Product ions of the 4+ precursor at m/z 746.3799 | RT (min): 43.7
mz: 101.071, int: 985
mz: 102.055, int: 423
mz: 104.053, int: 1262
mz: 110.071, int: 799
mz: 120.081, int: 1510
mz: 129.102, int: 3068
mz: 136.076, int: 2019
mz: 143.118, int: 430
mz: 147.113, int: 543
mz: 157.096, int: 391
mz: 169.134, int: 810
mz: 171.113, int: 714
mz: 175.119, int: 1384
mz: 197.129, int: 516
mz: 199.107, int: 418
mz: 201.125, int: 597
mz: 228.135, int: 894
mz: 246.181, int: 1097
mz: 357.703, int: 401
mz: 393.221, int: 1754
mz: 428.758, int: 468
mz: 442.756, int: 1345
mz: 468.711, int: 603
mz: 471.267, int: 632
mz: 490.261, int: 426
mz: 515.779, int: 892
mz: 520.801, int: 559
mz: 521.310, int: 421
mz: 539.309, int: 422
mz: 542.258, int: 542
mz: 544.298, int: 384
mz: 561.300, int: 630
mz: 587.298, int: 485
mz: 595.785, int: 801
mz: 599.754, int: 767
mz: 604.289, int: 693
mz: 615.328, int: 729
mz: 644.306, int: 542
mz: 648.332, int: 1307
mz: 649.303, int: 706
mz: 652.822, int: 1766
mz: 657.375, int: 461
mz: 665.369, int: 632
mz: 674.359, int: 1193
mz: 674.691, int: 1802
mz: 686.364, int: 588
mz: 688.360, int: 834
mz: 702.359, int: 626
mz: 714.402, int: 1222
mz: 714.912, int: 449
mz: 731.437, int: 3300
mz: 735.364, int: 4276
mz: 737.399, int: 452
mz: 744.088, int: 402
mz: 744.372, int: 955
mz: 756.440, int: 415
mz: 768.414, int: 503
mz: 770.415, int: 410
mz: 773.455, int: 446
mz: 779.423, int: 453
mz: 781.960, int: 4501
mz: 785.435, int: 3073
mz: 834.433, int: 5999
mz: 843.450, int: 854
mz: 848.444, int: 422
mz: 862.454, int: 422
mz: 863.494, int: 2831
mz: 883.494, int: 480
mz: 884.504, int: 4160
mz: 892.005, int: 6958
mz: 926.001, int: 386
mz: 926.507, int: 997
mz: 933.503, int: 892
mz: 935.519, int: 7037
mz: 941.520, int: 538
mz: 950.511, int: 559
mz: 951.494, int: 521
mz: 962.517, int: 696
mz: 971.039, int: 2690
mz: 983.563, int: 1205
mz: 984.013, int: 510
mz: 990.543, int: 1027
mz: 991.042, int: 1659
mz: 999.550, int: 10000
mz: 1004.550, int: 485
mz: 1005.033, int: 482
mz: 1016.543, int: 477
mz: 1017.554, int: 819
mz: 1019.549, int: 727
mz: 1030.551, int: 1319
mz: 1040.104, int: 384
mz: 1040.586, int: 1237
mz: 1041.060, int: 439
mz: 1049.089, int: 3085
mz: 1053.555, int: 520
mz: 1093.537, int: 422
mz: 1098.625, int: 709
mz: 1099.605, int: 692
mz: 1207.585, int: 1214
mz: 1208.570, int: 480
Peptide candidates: {"ERHPEATDFDVEQVFEYIQKKAFR": 0.90}
Matched intensity: 16%
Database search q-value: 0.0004
Protein: Polyribonucleotide nucleotidyltransferase (pnp, B2UNA9)
Residues: 282-305
Order not shown by the fragments: E1-E5, A6-D8, E12-Q13, F15-K20, A22-F23
Peak assignments: 101.071 immonium Q | 102.055 a1 | 110.071 immonium H | 120.081 immonium F | 136.076 immonium Y | 175.119 y1 | 393.221 y3 | 468.711 b8++ | 521.310 y4 | 599.754 b10++ | 649.303 b5 | 665.369 y10++ | 714.912 y11++ | 770.415 y12-NH3++ | 834.433 y13-H2O++ | 843.450 y13++ | 950.511 y15++
Likely also present: MPDVVKFFENPVVSSAVESR, charge 3, m/z 746.38; its peaks: 490.261 y4 | 561.300 y5 | 648.332 y6 | 735.364 y7 | 933.503 y9 | 1030.551 y10 | 1093.537 b9 | 1207.585 b10

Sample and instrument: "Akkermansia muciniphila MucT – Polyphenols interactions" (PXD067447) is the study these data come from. Species sampled: Akkermansia muciniphila ATCC BAA-835. Conditions of this sample: strain: MucT (ATCC BAA-835); material: cells; medium: basal medium; treatment: vehicle control; time: 12 h. Peptides were generated by digestion with trypsin. MS/MS on Orbitrap Exploris 480, fragmentation by HCD.